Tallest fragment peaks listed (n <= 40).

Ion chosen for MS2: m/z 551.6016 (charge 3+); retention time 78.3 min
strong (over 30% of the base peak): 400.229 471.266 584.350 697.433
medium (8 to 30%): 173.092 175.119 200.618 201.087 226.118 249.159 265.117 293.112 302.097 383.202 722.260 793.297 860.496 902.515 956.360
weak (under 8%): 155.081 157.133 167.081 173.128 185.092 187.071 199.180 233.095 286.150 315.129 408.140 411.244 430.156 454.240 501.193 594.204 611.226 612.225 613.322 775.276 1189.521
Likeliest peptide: YEDGEQAYILAPQR
Conf.: 0.99
Modifications: none
Molecular formula: C73H109N19O25
Monoisotopic mass: 1651.7842 Da
Precursor error: -0.7 ppm
Bond coverage: 10 of 13
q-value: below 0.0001
Species: Ruegeria pomeroyi
Neutral mass: 1651.783 Da
Fragment assignments: y1 = 175.119, int(GE) = 187.071, y3++ = 200.618, int(PQ) = 226.118, a2 = 265.117, y2-NH3 = 286.150, b2 = 293.112, int(EDG) = 302.097, int(GEQ) = 315.129, y3-NH3 = 383.202, y3 = 400.229, b3 = 408.140, int(DGEQ) = 430.156, y4-NH3 = 454.240, y4 = 471.266, y5 = 584.350, b5 = 594.204, y6 = 697.433, b6 = 722.260, b7 = 793.297, y7 = 860.496, b8 = 956.360

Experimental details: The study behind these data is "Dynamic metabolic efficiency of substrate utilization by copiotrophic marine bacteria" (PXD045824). Species in the dataset: Alteromonas macleodii and Ruegeria pomeroyi DSS-3. Sample conditions: strain: DSS-3; material: cells; medium: acetate. Peptides were produced with trypsin as the protease. Acquisition instrument: Orbitrap Fusion.